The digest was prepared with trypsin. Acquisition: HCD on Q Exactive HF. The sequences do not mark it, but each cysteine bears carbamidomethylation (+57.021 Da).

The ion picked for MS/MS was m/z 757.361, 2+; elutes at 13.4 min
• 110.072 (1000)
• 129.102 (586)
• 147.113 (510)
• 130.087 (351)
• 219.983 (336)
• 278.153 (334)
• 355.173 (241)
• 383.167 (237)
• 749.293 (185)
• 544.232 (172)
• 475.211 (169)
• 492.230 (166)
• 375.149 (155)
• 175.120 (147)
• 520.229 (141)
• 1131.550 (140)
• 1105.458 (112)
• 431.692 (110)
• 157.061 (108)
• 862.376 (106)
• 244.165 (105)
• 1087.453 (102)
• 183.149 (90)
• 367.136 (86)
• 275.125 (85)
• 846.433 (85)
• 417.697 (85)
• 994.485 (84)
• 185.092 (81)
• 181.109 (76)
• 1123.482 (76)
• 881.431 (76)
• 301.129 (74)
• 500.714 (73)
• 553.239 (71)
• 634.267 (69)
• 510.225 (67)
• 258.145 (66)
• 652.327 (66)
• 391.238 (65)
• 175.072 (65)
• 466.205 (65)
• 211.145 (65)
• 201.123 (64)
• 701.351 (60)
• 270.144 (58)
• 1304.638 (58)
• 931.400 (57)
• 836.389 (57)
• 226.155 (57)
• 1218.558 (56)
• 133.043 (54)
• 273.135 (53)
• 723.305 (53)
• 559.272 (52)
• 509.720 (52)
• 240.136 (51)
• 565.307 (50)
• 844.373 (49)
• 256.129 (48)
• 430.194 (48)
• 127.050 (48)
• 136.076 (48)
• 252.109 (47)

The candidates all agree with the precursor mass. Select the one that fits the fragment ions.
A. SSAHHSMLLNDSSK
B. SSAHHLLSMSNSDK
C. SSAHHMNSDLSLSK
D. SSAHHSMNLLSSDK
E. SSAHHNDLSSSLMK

Answer: E
Tally of matched b and y ions: 6 for A, 6 for B, 6 for C, 6 for D and 17 for E.

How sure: 99%
Ions assigned: 110.072 is Imm-H | 129.102 is y1-H2O | 130.087 is y1-NH3 | 147.113 is y1 | 157.061 is b2-H2O | 175.072 is b2 | 201.123 is int(LS) | 252.109 is int(HN) | 275.125 is int(HH) | 278.153 is y2 | 355.173 is a4 | 367.136 is int(HND) | 375.149 is b7^2 | 383.167 is b4 | 391.238 is y3 | 430.194 is int(NDLS) | 431.692 is b8^2 | 466.205 is b9-H2O^2 | 475.211 is b9^2 | 492.230 is a5 | 509.720 is b10-H2O^2 | 520.229 is b5 | 553.239 is b11-H2O^2 | 565.307 is y5 | 634.267 is b6 | 652.327 is y6 | 749.293 is b7 | 844.373 is b8-H2O | 862.376 is b8 | 931.400 is b9-H2O | 994.485 is y9 | 1105.458 is b11-H2O | 1123.482 is b11 | 1131.550 is y10 | 1218.558 is b12-H2O